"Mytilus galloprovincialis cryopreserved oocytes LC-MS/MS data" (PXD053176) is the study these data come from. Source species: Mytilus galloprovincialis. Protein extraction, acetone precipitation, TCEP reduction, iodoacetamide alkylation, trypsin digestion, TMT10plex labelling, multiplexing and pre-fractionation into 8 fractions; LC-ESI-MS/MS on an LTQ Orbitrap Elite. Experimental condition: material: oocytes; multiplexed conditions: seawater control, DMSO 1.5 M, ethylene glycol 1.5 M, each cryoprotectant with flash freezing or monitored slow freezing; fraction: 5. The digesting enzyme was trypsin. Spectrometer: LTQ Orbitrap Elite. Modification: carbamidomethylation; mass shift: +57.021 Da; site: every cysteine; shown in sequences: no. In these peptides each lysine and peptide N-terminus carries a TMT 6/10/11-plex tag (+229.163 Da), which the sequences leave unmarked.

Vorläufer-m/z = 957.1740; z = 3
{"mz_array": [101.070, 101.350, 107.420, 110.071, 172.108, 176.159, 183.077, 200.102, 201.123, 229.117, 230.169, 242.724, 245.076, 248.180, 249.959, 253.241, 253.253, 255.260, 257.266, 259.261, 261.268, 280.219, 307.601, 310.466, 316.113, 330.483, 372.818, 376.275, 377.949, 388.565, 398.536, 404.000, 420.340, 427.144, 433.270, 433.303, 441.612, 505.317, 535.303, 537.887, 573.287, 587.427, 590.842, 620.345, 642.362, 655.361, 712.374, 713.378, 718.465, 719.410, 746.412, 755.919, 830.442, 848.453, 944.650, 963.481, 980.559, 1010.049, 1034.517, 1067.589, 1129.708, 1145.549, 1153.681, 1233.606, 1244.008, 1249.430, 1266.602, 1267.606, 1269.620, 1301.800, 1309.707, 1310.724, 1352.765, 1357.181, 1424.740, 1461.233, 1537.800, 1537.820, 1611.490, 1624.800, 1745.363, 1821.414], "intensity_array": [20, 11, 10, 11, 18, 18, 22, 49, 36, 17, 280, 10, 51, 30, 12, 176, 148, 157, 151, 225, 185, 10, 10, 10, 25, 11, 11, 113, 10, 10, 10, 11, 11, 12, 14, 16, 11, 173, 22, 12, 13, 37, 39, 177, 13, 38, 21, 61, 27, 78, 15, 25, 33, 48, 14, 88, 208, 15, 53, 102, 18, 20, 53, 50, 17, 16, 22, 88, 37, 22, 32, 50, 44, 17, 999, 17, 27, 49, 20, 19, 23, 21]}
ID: KMFDSIEDIVAQADEVDEK
Estimated confidence: 99%
Lower-ranked matches: nothing close
Modified residues: only the fixed ones | Chemical formula: C117[13C]12H208N25[15N]3O42S | Theoretical neutral mass: 2868.5035 Da | Mass error: -1.2 ppm | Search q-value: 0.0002 | Source protein: Dolichyl-diphosphooligosaccharide--protein glycosyltransferase subunit 2 (MGAL_10B046486, A0A8B6DX16) | Organism: Mytilus galloprovincialis | Neutral mass: 2868.500 Da
Peak assignments:
376.28 y(1)
505.32 y(2)
620.35 y(3)
719.41 y(4)
848.45 y(5)
963.48 y(6)
1034.52 y(7)
1233.61 y(9)
587.43 b(1)
718.47 b(2)
433.27 b(3)++
980.56 b(4)
1067.59 b(5)
590.84 b(6)++
1309.71 b(7)
655.36 b(7)++
1424.74 b(8)
1537.82 b(9)
830.44 y(5)-H2O
1145.55 y(8)-NH3
172.11 int. AQ-CO
200.10 int. AQ
201.12 int. SI
229.12 int. DI
245.08 int. ED
316.11 int. ADE
101.07 Imm-Q
230.17 whole tag